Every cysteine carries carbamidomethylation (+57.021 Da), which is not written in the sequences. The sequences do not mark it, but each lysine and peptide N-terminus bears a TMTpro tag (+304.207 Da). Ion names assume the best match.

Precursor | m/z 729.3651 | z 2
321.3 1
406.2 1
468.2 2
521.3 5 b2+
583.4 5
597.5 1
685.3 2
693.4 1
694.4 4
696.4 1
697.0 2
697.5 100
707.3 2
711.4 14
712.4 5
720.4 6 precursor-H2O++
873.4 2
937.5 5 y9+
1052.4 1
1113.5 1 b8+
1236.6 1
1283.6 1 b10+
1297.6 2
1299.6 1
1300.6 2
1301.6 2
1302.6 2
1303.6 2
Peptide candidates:
1) TDTGAM[+15.9949]SEAVR (90%)
PTMs: oxidation on M6 | Formula: C52[13C]7H101N15[15N]2O23S | Precursor error: +0.3 ppm | Matched intensity: 11% | Backbone bonds with an ion: 3 of 10 | Taxon: Streptomyces formicae | Measured neutral mass: 1456.716 Da

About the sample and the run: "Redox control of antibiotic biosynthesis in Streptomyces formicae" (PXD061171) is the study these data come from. The sample under study is from Streptomyces formicae. Conditions of this sample: material: whole-cell biomass; medium: SFM agar; time: 5 days growth. Protease: trypsin. The instrument in this experiment was Orbitrap Eclipse; ions were fragmented by CID. MS2 resolution: low (0.5 m/z tolerance).